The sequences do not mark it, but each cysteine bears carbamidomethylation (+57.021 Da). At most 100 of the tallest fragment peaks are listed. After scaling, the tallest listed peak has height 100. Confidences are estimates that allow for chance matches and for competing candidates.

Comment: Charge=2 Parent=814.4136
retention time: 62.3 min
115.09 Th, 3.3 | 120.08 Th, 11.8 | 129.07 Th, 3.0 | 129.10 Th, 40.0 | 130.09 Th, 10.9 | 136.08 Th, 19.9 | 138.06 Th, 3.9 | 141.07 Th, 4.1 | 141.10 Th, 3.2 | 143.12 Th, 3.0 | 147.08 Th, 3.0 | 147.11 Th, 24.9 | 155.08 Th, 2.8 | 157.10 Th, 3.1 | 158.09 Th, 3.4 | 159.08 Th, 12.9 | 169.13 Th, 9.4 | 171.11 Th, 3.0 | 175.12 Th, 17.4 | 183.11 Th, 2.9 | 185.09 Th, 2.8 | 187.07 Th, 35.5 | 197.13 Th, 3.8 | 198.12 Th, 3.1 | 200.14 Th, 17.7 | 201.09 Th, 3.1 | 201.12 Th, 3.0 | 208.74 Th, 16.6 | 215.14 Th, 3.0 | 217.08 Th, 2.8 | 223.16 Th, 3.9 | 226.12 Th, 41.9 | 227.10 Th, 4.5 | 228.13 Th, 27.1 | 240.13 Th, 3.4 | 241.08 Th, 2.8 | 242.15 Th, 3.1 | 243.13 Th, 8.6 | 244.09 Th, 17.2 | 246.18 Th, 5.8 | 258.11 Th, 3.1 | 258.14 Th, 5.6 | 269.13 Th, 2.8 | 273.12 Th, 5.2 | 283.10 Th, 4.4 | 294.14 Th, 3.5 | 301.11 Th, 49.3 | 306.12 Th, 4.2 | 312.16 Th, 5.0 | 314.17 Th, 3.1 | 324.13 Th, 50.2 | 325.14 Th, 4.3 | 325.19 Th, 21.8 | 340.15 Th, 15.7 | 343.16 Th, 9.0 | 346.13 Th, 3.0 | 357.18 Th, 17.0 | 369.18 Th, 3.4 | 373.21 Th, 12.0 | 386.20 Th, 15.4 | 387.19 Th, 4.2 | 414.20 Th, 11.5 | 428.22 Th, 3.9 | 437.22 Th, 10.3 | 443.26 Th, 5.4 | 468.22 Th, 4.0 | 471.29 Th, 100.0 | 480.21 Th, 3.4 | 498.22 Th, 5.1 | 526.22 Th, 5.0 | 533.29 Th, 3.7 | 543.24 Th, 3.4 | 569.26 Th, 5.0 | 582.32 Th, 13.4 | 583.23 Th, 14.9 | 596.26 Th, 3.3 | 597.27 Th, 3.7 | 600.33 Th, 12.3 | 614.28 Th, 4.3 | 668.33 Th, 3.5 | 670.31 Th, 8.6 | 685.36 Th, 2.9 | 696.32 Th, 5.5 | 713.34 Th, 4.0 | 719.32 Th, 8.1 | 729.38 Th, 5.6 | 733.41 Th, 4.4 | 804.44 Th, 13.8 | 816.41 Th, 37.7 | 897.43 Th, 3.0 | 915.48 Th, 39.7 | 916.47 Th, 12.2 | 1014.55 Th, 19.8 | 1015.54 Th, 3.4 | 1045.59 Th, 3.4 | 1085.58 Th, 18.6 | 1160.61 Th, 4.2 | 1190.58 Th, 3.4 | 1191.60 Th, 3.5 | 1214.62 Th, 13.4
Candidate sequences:
1) GENLEAVVSEEPQVK (0.99)
PTMs: none | Precursor mass error: +1.6 ppm | Matched intensity: 64% | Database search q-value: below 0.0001 | Protein match: CD99 antigen-like protein 2 (CD99L2, A0ABI7VRH6) | Protein positions: 182-196 | Species: Felis catus | Order not fixed by the main ion series: G1-E2, P12-Q13
Explained peaks:
ion	m/z
y(1)	147.11
y(2)	246.18
y(4)	471.29
y(5)	600.33
y(6)	729.38
y(7)	816.41
y(8)	915.48
y(9)	1014.55
y(10)	1085.58
y(11)	1214.62
b(2)	187.07
b(3)	301.11
b(4)	414.20
b(5)	543.24
b(6)	614.28
b(7)	713.34
y(1)-H2O	129.10
y(1)-NH3	130.09
y(5)-H2O	582.32
b(3)-H2O	283.10
b(5)-NH3	526.22
b(6)-H2O	596.26
b(7)-NH3	696.32
a(2)	159.08
a(3)	273.12
a(4)	386.20
a(7)	685.36
internal AV-CO	143.12
internal AV	171.11
internal PQ-CO	198.12
internal NL-CO	200.14
internal EA	201.09
internal LE-CO	215.14
internal SE	217.08
internal PQ	226.12
internal EP	227.10
internal NL	228.13
internal LE	243.13
internal EN	244.09
internal LEA	314.17
internal PQV	325.19
internal SEE	346.13
internal ENL	357.18
internal NLEA	428.22

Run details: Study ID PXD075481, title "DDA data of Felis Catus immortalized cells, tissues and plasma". The biological source of the sample is Felis catus. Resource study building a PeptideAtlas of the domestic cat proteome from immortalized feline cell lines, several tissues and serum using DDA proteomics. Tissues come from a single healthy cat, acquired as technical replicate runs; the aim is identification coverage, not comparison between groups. Sample conditions: material: brain tissue; health: healthy. Cleavage enzyme: trypsin. These are HCD spectra acquired on Q Exactive HF.